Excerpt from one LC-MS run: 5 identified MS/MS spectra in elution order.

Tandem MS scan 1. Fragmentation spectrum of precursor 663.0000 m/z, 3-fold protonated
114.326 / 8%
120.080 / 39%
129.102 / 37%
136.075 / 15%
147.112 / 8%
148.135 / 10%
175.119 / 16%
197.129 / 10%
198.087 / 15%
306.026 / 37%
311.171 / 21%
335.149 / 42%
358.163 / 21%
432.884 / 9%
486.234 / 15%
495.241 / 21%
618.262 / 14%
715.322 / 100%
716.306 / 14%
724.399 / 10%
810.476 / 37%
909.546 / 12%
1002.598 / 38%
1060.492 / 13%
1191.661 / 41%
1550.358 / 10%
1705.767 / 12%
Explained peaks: [(715.32, "y6"), (335.15, "y2"), (358.16, "y6++"), (495.24, "b8++"), (175.12, "y1"), (486.23, "b8-H2O++"), (618.26, "y5"), (1060.49, "b9")]
Top candidate: ENIRTEVM[Oxidation]ALVPPADC[Carbamidomethyl]R, strong, 90%
Modifications: oxidation on M8 and carbamidomethylation on C16
Calculated mass: 1985.9663 Da
Intensity explained: 39%
Source protein: Guanidinoacetate N-methyltransferase (GAMT, Q14353)
Position in protein: 205-221

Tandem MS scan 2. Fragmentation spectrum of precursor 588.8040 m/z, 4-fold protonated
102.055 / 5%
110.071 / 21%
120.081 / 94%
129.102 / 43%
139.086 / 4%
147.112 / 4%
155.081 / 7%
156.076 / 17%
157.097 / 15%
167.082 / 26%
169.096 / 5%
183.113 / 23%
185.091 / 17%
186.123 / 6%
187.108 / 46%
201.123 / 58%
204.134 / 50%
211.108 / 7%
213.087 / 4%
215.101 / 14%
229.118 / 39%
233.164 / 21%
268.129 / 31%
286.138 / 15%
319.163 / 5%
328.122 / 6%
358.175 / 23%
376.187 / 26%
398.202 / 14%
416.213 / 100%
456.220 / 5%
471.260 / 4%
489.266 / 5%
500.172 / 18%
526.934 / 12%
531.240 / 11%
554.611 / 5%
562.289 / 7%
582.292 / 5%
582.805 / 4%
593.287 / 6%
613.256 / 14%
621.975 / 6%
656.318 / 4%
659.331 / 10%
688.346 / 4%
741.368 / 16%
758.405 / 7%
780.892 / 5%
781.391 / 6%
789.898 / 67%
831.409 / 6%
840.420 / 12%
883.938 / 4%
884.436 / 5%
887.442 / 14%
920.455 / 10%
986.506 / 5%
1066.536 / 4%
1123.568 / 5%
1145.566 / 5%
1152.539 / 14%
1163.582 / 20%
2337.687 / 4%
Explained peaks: [(416.21, "y4"), (120.08, "F immonium"), (789.90, "y15++"), (201.12, "a2"), (204.13, "y2"), (187.11, "y2-NH3"), (129.10, "y1-H2O"), (229.12, "b2"), (268.13, "int(PST-H2O)"), (376.19, "b3"), (167.08, "int(PS-H2O)"), (358.18, "b3-H2O"), (110.07, "H immonium"), (185.09, "int(PS)"), (741.37, "y14++"), (286.14, "int(PST)"), (157.10, "int(PS-CO)"), (398.20, "y4-H2O"), (887.44, "y8"), (840.42, "y16++"), (526.93, "y15+++"), (531.24, "y5"), (659.33, "y6"), (211.11, "b2-H2O"), (758.41, "y7"), (155.08, "int(PG)"), (562.29, "y10++"), (781.39, "y15-NH3++"), (186.12, "y2-H2O"), (621.98, "y18+++"), (593.29, "int(PGLGMH)"), (831.41, "y16-H2O++"), (1123.57, "y10"), (986.51, "y9"), (489.27, "b4"), (319.16, "y3"), (884.44, "y17++ isotope"), (780.89, "y15-H2O++"), (102.06, "a1"), (656.32, "y12++"), (1066.54, "b20-NH3++"), (213.09, "int(DP)"), (471.26, "b4-H2O"), (147.11, "y1"), (883.94, "y17++")]
Top candidate: EVFLPSTPGLGMHVEVKDPDGK, very strong, 99%
Modifications: none
Calculated mass: 2351.1831 Da
Intensity explained: 82%
Source protein: Transmembrane emp24 domain-containing protein 4 (TMED4, Q7Z7H5)
Position in protein: 66-87

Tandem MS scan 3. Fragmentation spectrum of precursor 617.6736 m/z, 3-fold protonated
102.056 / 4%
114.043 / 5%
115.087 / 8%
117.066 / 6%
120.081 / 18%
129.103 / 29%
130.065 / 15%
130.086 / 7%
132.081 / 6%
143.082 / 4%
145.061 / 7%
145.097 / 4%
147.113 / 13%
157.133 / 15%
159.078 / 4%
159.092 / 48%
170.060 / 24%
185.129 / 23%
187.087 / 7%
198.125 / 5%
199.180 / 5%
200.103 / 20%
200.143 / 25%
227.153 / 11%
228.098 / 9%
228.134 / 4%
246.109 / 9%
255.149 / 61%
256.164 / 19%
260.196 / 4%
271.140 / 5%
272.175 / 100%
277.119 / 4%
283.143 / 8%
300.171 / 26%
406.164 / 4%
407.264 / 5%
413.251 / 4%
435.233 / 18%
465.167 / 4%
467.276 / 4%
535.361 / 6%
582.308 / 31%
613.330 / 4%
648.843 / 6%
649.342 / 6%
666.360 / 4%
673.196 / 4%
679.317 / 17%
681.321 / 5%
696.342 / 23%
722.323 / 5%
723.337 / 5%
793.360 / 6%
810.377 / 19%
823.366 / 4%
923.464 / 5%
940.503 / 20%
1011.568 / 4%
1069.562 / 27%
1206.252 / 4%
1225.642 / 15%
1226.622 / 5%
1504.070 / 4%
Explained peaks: [(272.18, "a2"), (159.09, "W immonium"), (129.10, "y1-H2O"), (1069.56, "y8"), (300.17, "b2"), (200.10, "int(AAG)"), (940.50, "y7"), (256.16, "int(LAA)"), (120.08, "F immonium"), (1225.64, "y10"), (147.11, "y1"), (130.09, "y1-NH3"), (535.36, "y4"), (649.34, "y11++ isotope"), (648.84, "y11++"), (271.14, "int(AAAG)"), (407.26, "y3"), (613.33, "y10++"), (260.20, "y2"), (228.13, "int(AGV)"), (413.25, "b3"), (102.06, "E immonium")]
Top candidate: WLLAAAGVEFEEKFIK, very strong, 99%
Modifications: none
Calculated mass: 1849.9978 Da
Intensity explained: 47%

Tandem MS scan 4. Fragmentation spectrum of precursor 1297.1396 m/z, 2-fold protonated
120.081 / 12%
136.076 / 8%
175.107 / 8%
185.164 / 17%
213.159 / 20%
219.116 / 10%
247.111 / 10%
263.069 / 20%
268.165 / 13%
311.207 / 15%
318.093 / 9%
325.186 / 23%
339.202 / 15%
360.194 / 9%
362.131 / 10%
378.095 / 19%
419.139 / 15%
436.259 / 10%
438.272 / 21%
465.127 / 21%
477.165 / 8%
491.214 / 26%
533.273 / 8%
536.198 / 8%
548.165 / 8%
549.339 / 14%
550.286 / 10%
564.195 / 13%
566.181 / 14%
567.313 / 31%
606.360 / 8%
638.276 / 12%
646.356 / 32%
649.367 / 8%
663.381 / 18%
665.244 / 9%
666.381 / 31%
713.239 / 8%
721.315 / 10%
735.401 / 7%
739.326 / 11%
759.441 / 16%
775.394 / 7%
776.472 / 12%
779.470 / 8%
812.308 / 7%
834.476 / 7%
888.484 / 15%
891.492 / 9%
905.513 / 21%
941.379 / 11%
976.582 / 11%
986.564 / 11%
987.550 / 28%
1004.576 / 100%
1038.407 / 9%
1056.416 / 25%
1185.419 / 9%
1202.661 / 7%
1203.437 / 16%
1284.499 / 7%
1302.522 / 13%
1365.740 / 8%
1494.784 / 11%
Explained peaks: [(1004.58, "b10"), (646.36, "b7-NH3"), (666.38, "int(PLNLEV)"), (567.31, "int(PLNLE)"), (987.55, "b10-NH3"), (491.21, "int(PTYE)"), (325.19, "int(PLN)"), (905.51, "b9"), (438.27, "int(PLNL)"), (465.13, "int(SDDM[Oxidation])"), (378.10, "int(DDM[Oxidation])"), (663.38, "b7"), (759.44, "b8-NH3"), (311.21, "a4"), (888.48, "b9-NH3"), (339.20, "b4"), (419.14, "int(TSDD)"), (549.34, "b6"), (268.17, "b3"), (120.08, "F immonium"), (776.47, "b8"), (1494.78, "b14"), (986.56, "b10-H2O"), (976.58, "a10"), (739.33, "int(PTYEFT)"), (436.26, "b5"), (360.19, "int(M[Oxidation]VI)"), (318.09, "int(SDD)"), (136.08, "Y immonium"), (477.17, "int(DDM[Oxidation]V)"), (1365.74, "b13"), (175.11, "y2"), (606.36, "int(PAPLNL)")]
Top candidate: LGPAPLNLEVPTYEFTSDDM[Oxidation]VIVG, very strong, 99%
Modifications: oxidation on M20
Calculated mass: 2592.2669 Da
Intensity explained: 64%
Source protein: Cytochrome b-c1 complex subunit Rieske, mitochondrial (UQCRFS1, P47985)
Position in protein: 251-274

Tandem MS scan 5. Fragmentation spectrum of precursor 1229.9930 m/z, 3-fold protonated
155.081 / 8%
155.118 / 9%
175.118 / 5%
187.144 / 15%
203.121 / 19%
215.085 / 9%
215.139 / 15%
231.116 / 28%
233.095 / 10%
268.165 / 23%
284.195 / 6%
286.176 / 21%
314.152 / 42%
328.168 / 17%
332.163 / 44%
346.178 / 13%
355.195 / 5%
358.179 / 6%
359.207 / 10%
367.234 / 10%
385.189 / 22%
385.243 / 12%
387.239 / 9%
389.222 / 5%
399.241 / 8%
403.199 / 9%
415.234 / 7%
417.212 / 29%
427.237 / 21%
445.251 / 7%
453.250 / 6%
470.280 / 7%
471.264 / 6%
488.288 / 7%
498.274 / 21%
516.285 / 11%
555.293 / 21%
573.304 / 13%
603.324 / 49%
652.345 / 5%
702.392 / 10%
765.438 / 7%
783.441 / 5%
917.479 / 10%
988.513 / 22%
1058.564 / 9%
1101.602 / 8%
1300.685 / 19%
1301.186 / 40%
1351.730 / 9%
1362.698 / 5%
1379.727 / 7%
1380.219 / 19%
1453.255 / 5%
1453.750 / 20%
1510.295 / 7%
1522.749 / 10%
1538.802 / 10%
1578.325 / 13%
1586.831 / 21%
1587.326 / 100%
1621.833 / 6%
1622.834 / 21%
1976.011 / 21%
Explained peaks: [(603.32, "y5"), (332.16, "b3"), (314.15, "b3-H2O"), (1301.19, "y23++ isotope"), (231.12, "b2"), (268.17, "int(PGL)"), (988.51, "y9"), (286.18, "int(TIA)"), (1976.01, "y17"), (498.27, "b5-H2O"), (1586.83, "y29++"), (427.24, "b4-H2O"), (1300.69, "y23++"), (1380.22, "y25++ isotope"), (203.12, "a2"), (328.17, "int(MTI-H2O)"), (187.14, "int(TI-CO)"), (215.14, "int(TI)"), (1578.33, "y29-NH3++"), (573.30, "int(PGLFGT)"), (346.18, "int(MTI)"), (516.29, "b5"), (917.48, "y8"), (702.39, "y6"), (359.21, "y3"), (233.10, "int(MT)"), (1522.75, "y13"), (403.20, "int(FGTP)"), (215.09, "int(MT-H2O)"), (155.08, "int(PG)"), (1101.60, "y10"), (765.44, "b8-H2O"), (445.25, "b4"), (415.23, "int(PGLF)"), (1379.73, "y25++"), (488.29, "a5"), (1621.83, "y14"), (783.44, "b8"), (652.35, "b7-H2O"), (1453.26, "y26++"), (355.20, "int(PEK)"), (1362.70, "y12"), (175.12, "y1")]
Top candidate: VMTIAPGLFGTPLLTSLPEKVC[Carbamidomethyl]NFLASQVPFPSR, very strong, 98%
Modifications: carbamidomethylation on C22
Calculated mass: 3686.9568 Da
Intensity explained: 67%
Source protein: 3-hydroxyacyl-CoA dehydrogenase type-2 (HSD17B10, Q99714)
Position in protein: 193-226

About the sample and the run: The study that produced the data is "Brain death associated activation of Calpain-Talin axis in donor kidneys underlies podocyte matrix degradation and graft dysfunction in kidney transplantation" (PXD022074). The sample originates from Homo sapiens. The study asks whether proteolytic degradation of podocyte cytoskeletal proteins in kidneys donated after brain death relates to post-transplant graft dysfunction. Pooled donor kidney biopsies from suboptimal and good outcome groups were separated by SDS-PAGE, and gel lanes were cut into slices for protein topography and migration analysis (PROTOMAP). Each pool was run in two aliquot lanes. Sample conditions: run type: fraction series; material: kidney cortex biopsy, pooled; fraction: gel slice 19. Protein digestion was performed with trypsin. Which instrument? Q Exactive HF.